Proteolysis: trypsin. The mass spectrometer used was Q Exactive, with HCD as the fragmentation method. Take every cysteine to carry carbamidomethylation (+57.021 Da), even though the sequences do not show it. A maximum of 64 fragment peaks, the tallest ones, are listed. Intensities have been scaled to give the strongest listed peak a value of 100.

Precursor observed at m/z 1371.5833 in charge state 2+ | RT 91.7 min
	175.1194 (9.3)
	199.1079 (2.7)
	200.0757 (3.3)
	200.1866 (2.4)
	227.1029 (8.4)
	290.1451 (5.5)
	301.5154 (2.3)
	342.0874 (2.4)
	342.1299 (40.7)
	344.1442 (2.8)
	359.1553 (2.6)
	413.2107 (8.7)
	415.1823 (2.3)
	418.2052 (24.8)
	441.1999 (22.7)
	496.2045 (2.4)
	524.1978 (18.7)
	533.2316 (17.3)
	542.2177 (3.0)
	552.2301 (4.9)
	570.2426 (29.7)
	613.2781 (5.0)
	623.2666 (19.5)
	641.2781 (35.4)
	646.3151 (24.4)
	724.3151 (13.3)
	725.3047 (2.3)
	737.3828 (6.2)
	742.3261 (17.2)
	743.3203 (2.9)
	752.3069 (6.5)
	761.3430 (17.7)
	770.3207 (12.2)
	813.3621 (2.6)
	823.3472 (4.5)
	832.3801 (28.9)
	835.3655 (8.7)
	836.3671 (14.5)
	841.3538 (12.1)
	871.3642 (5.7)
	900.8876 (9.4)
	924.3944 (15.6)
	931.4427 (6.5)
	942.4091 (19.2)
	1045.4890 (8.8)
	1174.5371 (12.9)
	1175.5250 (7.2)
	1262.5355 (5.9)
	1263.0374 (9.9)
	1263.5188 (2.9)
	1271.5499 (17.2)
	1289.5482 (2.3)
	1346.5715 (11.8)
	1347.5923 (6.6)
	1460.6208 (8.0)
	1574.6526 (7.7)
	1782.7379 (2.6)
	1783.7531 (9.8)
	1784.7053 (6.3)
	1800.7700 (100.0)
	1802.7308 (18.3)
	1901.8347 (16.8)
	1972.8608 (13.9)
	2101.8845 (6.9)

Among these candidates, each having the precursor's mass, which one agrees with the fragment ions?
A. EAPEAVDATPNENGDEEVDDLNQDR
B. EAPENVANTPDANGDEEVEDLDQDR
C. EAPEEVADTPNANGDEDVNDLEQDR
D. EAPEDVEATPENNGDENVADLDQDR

It's D: EAPEDVEATPENNGDENVADLDQDR. Matched b and y fragment ions: 5 for A, 7 for B, 10 for C and 25 for D.

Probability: 99%
Fragment assignments:
y1 175.1194
y2 290.1451
y3 418.2052
y4 533.2316
y5 646.3151
y6 761.3430
y7 832.3801
y8 931.4427
y9 1045.4890
y10 1174.5371
y11 1289.5482
y12 1346.5715
y13 1460.6208
y14 1574.6526
y16 1800.7700
y16++ 900.8876
y17 1901.8347
y18 1972.8608
y19 2101.8845
y23++ 1271.5499
b5 542.2177
b6 641.2781
b7 770.3207
b8 841.3538
b9 942.4091
y6-H2O 743.3203
y16-H2O 1782.7379
y16-NH3 1783.7531
y23-H2O++ 1262.5355
y23-NH3++ 1263.0374
b5-H2O 524.1978
b6-H2O 623.2666
b7-H2O 752.3069
b8-H2O 823.3472
b9-H2O 924.3944
a7 742.3261
a8 813.3621
int(TP) 199.1079
int(PE) 227.1029
int(PED) 342.1299
int(EDV) 344.1442
int(DVEA) 415.1823
int(PEDV) 441.1999
int(PEDVE) 570.2426